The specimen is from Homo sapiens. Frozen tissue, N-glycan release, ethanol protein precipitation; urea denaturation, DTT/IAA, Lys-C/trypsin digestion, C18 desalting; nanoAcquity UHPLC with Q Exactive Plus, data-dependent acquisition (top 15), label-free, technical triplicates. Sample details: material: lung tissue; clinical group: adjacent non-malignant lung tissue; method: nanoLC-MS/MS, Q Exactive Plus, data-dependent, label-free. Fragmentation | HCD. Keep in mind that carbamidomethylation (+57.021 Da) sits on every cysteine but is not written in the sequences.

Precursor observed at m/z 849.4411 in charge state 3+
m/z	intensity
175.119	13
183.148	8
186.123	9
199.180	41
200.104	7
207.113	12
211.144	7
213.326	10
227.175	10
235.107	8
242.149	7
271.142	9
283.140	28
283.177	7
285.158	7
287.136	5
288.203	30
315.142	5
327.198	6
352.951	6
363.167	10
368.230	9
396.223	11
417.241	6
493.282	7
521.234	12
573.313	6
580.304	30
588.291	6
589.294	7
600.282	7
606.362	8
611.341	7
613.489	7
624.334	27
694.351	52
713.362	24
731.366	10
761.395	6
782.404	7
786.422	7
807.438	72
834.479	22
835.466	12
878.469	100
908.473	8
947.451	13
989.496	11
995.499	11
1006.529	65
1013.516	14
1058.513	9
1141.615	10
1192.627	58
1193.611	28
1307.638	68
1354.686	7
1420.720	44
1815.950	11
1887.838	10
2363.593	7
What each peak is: 175.12: y1, 183.15: int. PL-CO, 199.18: int. IL-CO, 200.10: int. QA, 207.11: a2, 211.14: int. PL, 227.18: int. IL, 235.11: b2, 283.14: int. PAN, 287.14: int. QGT, 288.20: y2, 315.14: int. WQ, 363.17: b3, 396.22: int. LPAN, 417.24: y3, 521.23: b5, 580.30: y4, 588.29: y9-NH3++, 600.28: b6-H2O, 606.36: int. PLPANI, 624.33: int. PANILD, 694.35: y5, 713.36: b7-H2O, 731.37: b7, 807.44: y6, 878.47: y7, 908.47: y15++, 989.50: y8-NH3, 995.50: b10-H2O, 1006.53: y8, 1013.52: b10, 1192.63: y9, 1307.64: y10, 1354.69: b13, 1420.72: y11, 1815.95: y15
Assignment: AYQGTPLPANILDWQALNYEIR
Posterior probability: 99%
Formula: C117H176N30O34; Mass error: +1.9 ppm; From protein: Serum amyloid P-component (APCS, P02743); Organism: Homo sapiens; Neutral mass: 2545.301 Da; Order not shown by the fragments: A1-Y2, G4-T5, P6-L7, P8-N10